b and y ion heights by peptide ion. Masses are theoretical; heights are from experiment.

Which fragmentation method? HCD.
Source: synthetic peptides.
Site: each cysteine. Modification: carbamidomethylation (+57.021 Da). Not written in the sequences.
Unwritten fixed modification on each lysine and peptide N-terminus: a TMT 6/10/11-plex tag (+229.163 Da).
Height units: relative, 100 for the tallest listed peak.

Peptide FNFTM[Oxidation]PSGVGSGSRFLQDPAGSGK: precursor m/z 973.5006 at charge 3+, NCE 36
mass = 745.441, relInt = 100, ion = y6+;
mass = 739.398, relInt = 14, ion = b4+;
mass = 1017.034, relInt = 13, ion = y19++;
mass = 377.239, relInt = 11, ion = b1+;
mass = 491.282, relInt = 11, ion = b2+;
mass = 638.350, relInt = 10, ion = b3+;
mass = 577.351, relInt = 8, ion = y4+;
mass = 1087.531, relInt = 8, ion = b18++;
mass = 433.297, relInt = 7, ion = y2+;
mass = 376.276, relInt = 6, ion = y1+;
mass = 860.468, relInt = 6, ion = y7+;
mass = 520.329, relInt = 4, ion = y3+;
mass = 648.388, relInt = 4, ion = y5+;
mass = 886.433, relInt = 4, ion = b5+;
mass = 968.508, relInt = 4, ion = y18++;
mass = 774.920, relInt = 3, ion = y13++;
mass = 846.947, relInt = 3, ion = y15++;
mass = 924.992, relInt = 3, ion = y17++;
mass = 988.526, relInt = 3, ion = y8+;
mass = 1101.610, relInt = 3, ion = y9+;
mass = 1248.679, relInt = 3, ion = y10+;
mass = 1271.631, relInt = 1, ion = y23++

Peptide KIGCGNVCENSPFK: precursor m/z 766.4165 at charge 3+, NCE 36
mass = 620.397, relInt = 100, ion = y3+;
mass = 544.818, relInt = 91, ion = b6++;
mass = 376.276, relInt = 49, ion = y1+;
mass = 707.429, relInt = 39, ion = y4+;
mass = 795.910, relInt = 39, ion = b10++;
mass = 594.352, relInt = 35, ion = b7++;
mass = 738.889, relInt = 33, ion = b9++;
mass = 674.367, relInt = 29, ion = b8++;
mass = 821.472, relInt = 27, ion = y5+;
mass = 523.344, relInt = 26, ion = y2+;
mass = 1110.545, relInt = 23, ion = y7+;
mass = 1088.629, relInt = 21, ion = b6+;
mass = 950.514, relInt = 17, ion = y6+;
mass = 839.426, relInt = 16, ion = b11++;
mass = 587.428, relInt = 15, ion = b1+;
mass = 310.702, relInt = 14, ion = y3++;
mass = 1187.697, relInt = 12, ion = b7+;
mass = 487.797, relInt = 9, ion = b5++;
mass = 294.218, relInt = 8, ion = b1++;
mass = 459.286, relInt = 7, ion = b4++;
mass = 700.512, relInt = 6, ion = b2+;
mass = 350.760, relInt = 5, ion = b2++;
mass = 379.270, relInt = 4, ion = b3++;
mass = 961.487, relInt = 4, ion = b13++;
mass = 974.586, relInt = 4, ion = b5+;
mass = 917.564, relInt = 3, ion = b4+;
mass = 1209.614, relInt = 3, ion = y8+;
mass = 1347.728, relInt = 3, ion = b8+;
mass = 1476.770, relInt = 3, ion = b9+;
mass = 1590.813, relInt = 3, ion = b10+;
mass = 354.218, relInt = 2, ion = y4++;
mass = 757.534, relInt = 2, ion = b3+;
mass = 1380.678, relInt = 2, ion = y10+;
mass = 1597.730, relInt = 2, ion = y12+;
mass = 1677.845, relInt = 2, ion = b11+

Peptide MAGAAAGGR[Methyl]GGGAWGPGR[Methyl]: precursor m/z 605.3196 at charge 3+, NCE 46
mass = 172.108, relInt = 100, ion = y3++;
mass = 189.135, relInt = 74, ion = y1+;
mass = 560.306, relInt = 68, ion = b4+;
mass = 631.344, relInt = 48, ion = b5+;
mass = 361.211, relInt = 44, ion = b1+;
mass = 828.411, relInt = 42, ion = y9+;
mass = 400.230, relInt = 38, ion = y4+;
mass = 489.269, relInt = 37, ion = b3+;
mass = 432.248, relInt = 23, ion = b2+;
mass = 343.209, relInt = 16, ion = y3+;
mass = 702.381, relInt = 16, ion = b6+;
mass = 586.310, relInt = 15, ion = y5+;
mass = 771.390, relInt = 14, ion = y8+;
mass = 714.368, relInt = 9, ion = y7+;
mass = 759.402, relInt = 9, ion = b7+;
mass = 816.424, relInt = 8, ion = b8+;
mass = 614.825, relInt = 7, ion = b13++;
mass = 736.375, relInt = 7, ion = b15++;
mass = 657.347, relInt = 6, ion = y6+;
mass = 246.156, relInt = 5, ion = y2+;
mass = 579.306, relInt = 5, ion = b12++;
mass = 727.374, relInt = 5, ion = y17++;
mass = 499.768, relInt = 4, ion = y10++;
mass = 707.864, relInt = 4, ion = b14++;
mass = 691.855, relInt = 3, ion = y16++;
mass = 528.278, relInt = 2, ion = y11++;
mass = 556.789, relInt = 2, ion = y12++;
mass = 813.412, relInt = 2, ion = b17++;
mass = 1055.549, relInt = 2, ion = y11+

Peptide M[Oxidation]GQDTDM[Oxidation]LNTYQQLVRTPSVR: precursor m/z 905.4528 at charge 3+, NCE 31
mass = 175.119, relInt = 100, ion = y1+;
mass = 911.486, relInt = 69, ion = y15++;
mass = 1019.523, relInt = 54, ion = y17++;
mass = 893.387, relInt = 46, ion = b6+;
mass = 458.272, relInt = 44, ion = y4+;
mass = 677.313, relInt = 44, ion = b4+;
mass = 1169.576, relInt = 33, ion = y20++;
mass = 559.320, relInt = 28, ion = y5+;
mass = 377.206, relInt = 23, ion = b1+;
mass = 673.881, relInt = 23, ion = y11++;
mass = 968.999, relInt = 18, ion = y16++;
mass = 837.968, relInt = 15, ion = y14++;
mass = 1270.620, relInt = 15, ion = b20++;
mass = 781.426, relInt = 10, ion = y13++;
mass = 1040.423, relInt = 10, ion = b7+;
mass = 1077.036, relInt = 10, ion = y18++;
mass = 274.187, relInt = 8, ion = y2+;
mass = 562.286, relInt = 8, ion = b3+;
mass = 724.404, relInt = 8, ion = y12++;
mass = 1129.043, relInt = 8, ion = b17++;
mass = 1141.066, relInt = 8, ion = y19++;
mass = 1153.507, relInt = 8, ion = b8+;
mass = 464.290, relInt = 5, ion = y8++;
mass = 528.320, relInt = 5, ion = y9++;
mass = 778.360, relInt = 5, ion = b5+;
mass = 1078.519, relInt = 5, ion = b16++;
mass = 1221.086, relInt = 5, ion = b19++;
mass = 1267.550, relInt = 5, ion = b9+;
mass = 358.214, relInt = 3, ion = y6++;
mass = 407.748, relInt = 3, ion = y7++;
mass = 434.227, relInt = 3, ion = b2+;
mass = 1531.661, relInt = 3, ion = b11+

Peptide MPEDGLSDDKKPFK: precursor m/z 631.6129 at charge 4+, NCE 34
mass = 721.747, relInt = 100, ion = y13+++;
mass = 608.040, relInt = 79, ion = y10+++;
mass = 445.642, relInt = 72, ion = y5+++;
mass = 483.985, relInt = 57, ion = y6+++;
mass = 361.211, relInt = 47, ion = b1+;
mass = 702.333, relInt = 38, ion = b4+;
mass = 620.397, relInt = 28, ion = y3+;
mass = 635.352, relInt = 19, ion = b11+++;
mass = 1074.497, relInt = 17, ion = b8+;
mass = 1189.524, relInt = 17, ion = b9+;
mass = 646.382, relInt = 13, ion = y11+++;
mass = 826.503, relInt = 11, ion = y8++;
mass = 376.276, relInt = 9, ion = y1+;
mass = 489.331, relInt = 9, ion = y4++;
mass = 667.960, relInt = 9, ion = y5++;
mass = 759.354, relInt = 9, ion = b5+;
mass = 522.327, relInt = 6, ion = y7+++;
mass = 551.338, relInt = 6, ion = y8+++;
mass = 587.306, relInt = 6, ion = b3+;
mass = 725.473, relInt = 6, ion = y6++;
mass = 773.895, relInt = 4, ion = b10++;
mass = 911.556, relInt = 4, ion = y10++;
mass = 1082.117, relInt = 4, ion = y13++;
mass = 689.396, relInt = 2, ion = y12+++

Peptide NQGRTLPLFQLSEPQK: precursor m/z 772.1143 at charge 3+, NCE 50
mass = 376.276, relInt = 100, ion = y1+;
mass = 601.387, relInt = 67, ion = y3+;
mass = 344.213, relInt = 56, ion = b1+;
mass = 504.334, relInt = 43, ion = y2+;
mass = 472.272, relInt = 37, ion = b2+;
mass = 529.293, relInt = 31, ion = b3+;
mass = 343.201, relInt = 29, ion = b4++;
mass = 498.793, relInt = 26, ion = b7++;
mass = 555.335, relInt = 22, ion = b8++;
mass = 685.394, relInt = 14, ion = b4+;
mass = 450.267, relInt = 13, ion = b6++;
mass = 628.869, relInt = 13, ion = b9++;
mass = 393.725, relInt = 12, ion = b5++;
mass = 692.899, relInt = 9, ion = b10++;
mass = 786.442, relInt = 9, ion = b5+;
mass = 817.462, relInt = 9, ion = y5+;
mass = 1109.663, relInt = 9, ion = b8+;
mass = 899.526, relInt = 7, ion = b6+;
mass = 730.430, relInt = 5, ion = y4+;
mass = 603.340, relInt = 4, ion = y8++;
mass = 930.546, relInt = 4, ion = y6+;
mass = 996.579, relInt = 4, ion = b7+;
mass = 1256.731, relInt = 4, ion = b9+

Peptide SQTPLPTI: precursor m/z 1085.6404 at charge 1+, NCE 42
mass = 445.261, relInt = 100, ion = b2+;
mass = 317.202, relInt = 70, ion = b1+;
mass = 546.308, relInt = 57, ion = b3+;
mass = 330.202, relInt = 20, ion = y3+;
mass = 233.150, relInt = 16, ion = y2+;
mass = 643.361, relInt = 6, ion = b4+;
mass = 756.445, relInt = 5, ion = b5+;
mass = 132.102, relInt = 1, ion = y1+